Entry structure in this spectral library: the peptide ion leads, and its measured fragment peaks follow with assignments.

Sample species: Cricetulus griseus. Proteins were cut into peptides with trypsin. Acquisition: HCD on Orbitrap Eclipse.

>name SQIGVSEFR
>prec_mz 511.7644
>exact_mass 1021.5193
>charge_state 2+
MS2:
110.071: 2374
120.080: 2805 immonium F
129.066: 707
129.102: 3120 int. GV-CO
130.086: 727
136.075: 2477
143.118: 550 int. IG-CO
147.112: 1753
157.097: 398 int. GV
171.113: 629 int. IG
173.127: 884
175.119: 1560 y1
181.061: 1986
187.144: 453
188.103: 590 a2
189.087: 939
197.128: 880
199.071: 1186 b2-NH3
201.123: 2145
215.139: 572
216.097: 10000 b2
217.079: 1085
217.104: 392
221.128: 947
229.119: 458
233.130: 829
233.165: 583
246.181: 782
248.158: 423
249.123: 505
249.161: 474
251.151: 497
256.093: 491
261.124: 409 y4-NH3++
274.105: 609
286.139: 575
322.187: 1366 y2
365.192: 379
375.162: 386
395.195: 534
416.222: 481
432.245: 992
447.234: 474
484.299: 466
503.284: 512
531.312: 1578
538.261: 2150 y4
602.349: 3181
629.361: 546
637.328: 1240 y5
667.862: 646
692.372: 489
694.349: 9185 y6
704.400: 531
718.387: 484
747.400: 513
749.417: 1444
762.361: 662
792.388: 454
793.399: 1267
795.362: 496
807.433: 8579 y7
850.459: 484
918.466: 782 y8-NH3
//
P(correct): 0.99

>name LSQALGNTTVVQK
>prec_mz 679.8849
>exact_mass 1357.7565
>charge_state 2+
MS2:
147.112: 1232 y1
158.092: 772
173.128: 628 a2
175.119: 6746
200.103: 678
201.123: 955 b2
216.097: 889
240.097: 380
257.161: 659 y2-H2O
258.144: 850 y2-NH3
269.126: 842 int. SQA-H2O
275.171: 1246 y2
286.138: 713
287.135: 2672 int. SQA
311.171: 1376 b3-H2O
329.182: 1198 b3
357.174: 577
358.174: 1415
372.223: 376 a4
374.239: 1890 y3
375.189: 485
376.194: 621
382.207: 497 b4-H2O
400.219: 2459 b4
442.207: 378
455.222: 411
459.218: 657
460.223: 1200
473.304: 731 y4
477.240: 363
487.221: 418
505.234: 688
513.300: 428 b5
570.823: 1407 y11-H2O++
574.354: 579 y5
578.308: 370
617.305: 1226
618.293: 621
634.313: 1101
635.317: 10000
643.320: 375
644.306: 576
661.333: 3983
662.320: 3935
663.315: 1133
670.823: 557
674.835: 649
675.071: 1501
675.318: 1017
733.361: 696
733.686: 510
734.026: 404
776.041: 500
776.376: 378
789.446: 1284 y7
819.724: 530
820.056: 990
820.390: 614
820.720: 582
829.433: 635 y8-NH3
846.465: 7141 y8
959.551: 4110 y9
1030.583: 3383 y10
1141.606: 424
//
P(correct): 0.99

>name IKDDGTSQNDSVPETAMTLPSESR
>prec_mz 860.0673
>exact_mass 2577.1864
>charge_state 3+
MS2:
199.107: 1815 int. PE-CO
227.103: 2279 int. PE
230.077: 471 int. ND
262.152: 947 y2
288.142: 555 y5++
310.139: 1264 int. PET-H2O
328.148: 1804 int. PET
381.179: 680
399.185: 1429 int. DSVP
454.227: 687 b4-H2O
478.226: 442 y4
530.229: 798 int. PETAM
532.289: 399
558.256: 471 y5-NH3
563.745: 380
572.252: 786 b11-H2O++
575.277: 10000 y5
612.771: 391
613.264: 1241
630.318: 409 b6
631.282: 448
650.812: 2666 y12-H2O++
658.346: 430
659.818: 4784 y12++
688.360: 3426 y6
726.343: 391
743.851: 397 b14++
773.371: 374
781.917: 614
789.409: 7346 y7
802.453: 375
842.416: 651
845.411: 496 b8
850.963: 962
851.442: 1590
914.489: 1382
920.449: 5309 y8
991.486: 3234 y9
1027.589: 374
1028.576: 621
1048.427: 459
1061.479: 1296
1074.486: 651 b10
1092.538: 3483 y10
1127.645: 498
1129.478: 486
1143.513: 1280 b11-H2O
1144.499: 722
1147.500: 859
1161.510: 1466 b11
1162.534: 532
1190.518: 742
1221.593: 1172 y11
1222.566: 427
1225.546: 808
1232.587: 913
1242.551: 2227 b12-H2O
1260.572: 6904 b12
1283.735: 398
1300.624: 661 y12-H2O
1301.606: 452 y12-NH3
1303.619: 449
1318.627: 8789 y12
1544.830: 420
//
P(correct): 0.99

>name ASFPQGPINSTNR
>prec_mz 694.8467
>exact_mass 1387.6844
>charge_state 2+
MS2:
147.113: 190
158.092: 417 y1-NH3
159.076: 731 b2
175.118: 1793 y1
185.092: 263
198.123: 649 int. PQ-CO
207.112: 182
216.098: 269 int. TN
217.132: 231 int. FP-CO
226.118: 2637 int. PQ
230.113: 372
232.077: 288
245.127: 236 int. FP
271.174: 230
278.113: 397
283.140: 993 int. PQG
288.137: 984 b3-H2O
288.202: 1980
294.181: 427
330.145: 224
400.220: 182
401.205: 310
407.154: 623
435.189: 180
477.240: 532 y4
484.746: 503 y9-H2O++
490.223: 306
493.753: 404 y9++
498.743: 353
504.258: 253
508.265: 241
514.261: 173
524.760: 750
533.274: 218 y10-H2O++
533.767: 1494 y10-NH3++
542.279: 10000 y10++
542.389: 192
575.280: 180
591.282: 748 y5
615.814: 2095 y11++
677.328: 1277
678.315: 245
722.357: 274
781.336: 185
782.345: 280
783.337: 175
801.421: 2151 y7
809.357: 205
815.427: 249
841.421: 309 y8-NH3
858.440: 5555 y8
863.361: 189
873.352: 172
880.406: 259
882.389: 331
969.476: 357 y9-NH3
979.444: 174
986.500: 1654 y9
1040.459: 493
1066.522: 217 y10-NH3
1083.552: 4293 y10
1090.504: 175
1103.442: 268
1156.517: 177
//
P(correct): 0.99

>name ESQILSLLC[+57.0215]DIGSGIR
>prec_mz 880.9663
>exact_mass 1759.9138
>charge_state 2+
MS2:
175.118: 1118 y1
183.148: 855
199.180: 1376
201.123: 850 int. LS
211.144: 850
216.097: 1101 int. SQ
227.175: 1014
242.151: 1059 int. QI
243.135: 739
283.141: 758
309.123: 1043
324.152: 929
327.128: 2913 b3-H2O
342.201: 2460
345.140: 3541 b3
413.242: 978
423.740: 784
430.229: 617 a4
440.217: 1017 b4-H2O
444.283: 708
458.225: 2109 b4
470.259: 732
489.278: 1434 y5
527.254: 803
539.760: 842
567.312: 4772
571.306: 735 b5
577.309: 664
602.363: 1562 y6
622.319: 950
637.311: 641
640.339: 877 b6-H2O
646.798: 1126
658.341: 897 b6
678.380: 737
707.354: 1634
708.347: 704
717.387: 1205 y7
771.417: 931 b7
820.453: 673
846.470: 7028
872.440: 606 precursor-NH3++
877.434: 9044
878.449: 2451
926.552: 2134
959.563: 1623
971.512: 723
990.514: 9138 y9
1072.637: 1417
1078.531: 878
1079.523: 894
1103.570: 2645 y10
1104.593: 1162
1121.593: 1302
1122.578: 751
1190.619: 10000 y11
1219.694: 992
1235.626: 3043
1303.702: 6311 y12
1306.656: 2429
1307.681: 1274
1416.799: 1153 y13
1423.627: 815
1535.743: 906
//
P(correct): 0.99